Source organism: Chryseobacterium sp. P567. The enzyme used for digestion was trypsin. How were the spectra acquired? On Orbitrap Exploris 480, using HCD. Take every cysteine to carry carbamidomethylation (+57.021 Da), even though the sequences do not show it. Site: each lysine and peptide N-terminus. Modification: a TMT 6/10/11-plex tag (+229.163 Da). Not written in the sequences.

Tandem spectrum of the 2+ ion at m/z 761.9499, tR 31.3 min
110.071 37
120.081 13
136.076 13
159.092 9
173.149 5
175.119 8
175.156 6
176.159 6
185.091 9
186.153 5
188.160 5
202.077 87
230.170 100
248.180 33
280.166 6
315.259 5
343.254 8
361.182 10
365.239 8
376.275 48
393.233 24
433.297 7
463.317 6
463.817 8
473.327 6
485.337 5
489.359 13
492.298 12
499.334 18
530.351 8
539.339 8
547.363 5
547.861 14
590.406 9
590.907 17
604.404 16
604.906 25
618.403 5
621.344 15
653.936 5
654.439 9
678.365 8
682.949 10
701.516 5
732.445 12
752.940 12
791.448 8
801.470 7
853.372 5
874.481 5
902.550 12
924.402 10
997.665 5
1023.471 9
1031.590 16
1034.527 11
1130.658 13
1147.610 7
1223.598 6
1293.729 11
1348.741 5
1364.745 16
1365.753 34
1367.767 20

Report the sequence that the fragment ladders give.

Since the precursor at m/z 761.9499 has charge 2+, its neutral mass is 1521.885 Da.

Reading the y ions from the C-terminus, with water plus a proton (19.018) as the start:
y1 376.275: +357.257 = K(+229.16)
y2 489.359: +113.084 = L/I
y3 618.403: +129.044 = E
y4 732.445: +114.042 = N
y6 902.550: +170.105 = possibly A + V, or G + L/I
y7 1031.590: +129.040 = E
y8 1130.658: +99.068 = V
The last y ion falls 392.23 short of MH+, which corresponds to Y with the terminal +229.16

b ladder (N-terminus first), start = proton (1.007):
b1 393.233: +392.226 = Y with the terminal +229.16
b2 492.298: +99.065 = V
b3 621.344: +129.046 = E
b4 678.365: +57.021 = G
b5 791.448: +113.083 = L/I
b7 1034.527: +243.079 = possibly D + Q, or E + N
b8 1147.610: +113.083 = L/I
MH+ less water exceeds the last b ion by 357.27, corresponding to K(+229.16)

Matched to YVEGINELK, 1521.881 Da calc. Telling L from I takes more than these masses.

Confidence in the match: 99%
Marked peaks:
Y immonium: 136.076
intact tag: 230.170
a1: 365.239
y1: 376.275
b1: 393.233
y2: 489.359
b2: 492.298
y3: 618.403
b3: 621.344
b4: 678.365
y4: 732.445
precursor-H2O(2+): 752.940
b5: 791.448
y6: 902.550
y7: 1031.590
b7: 1034.527
y8: 1130.658
b8: 1147.610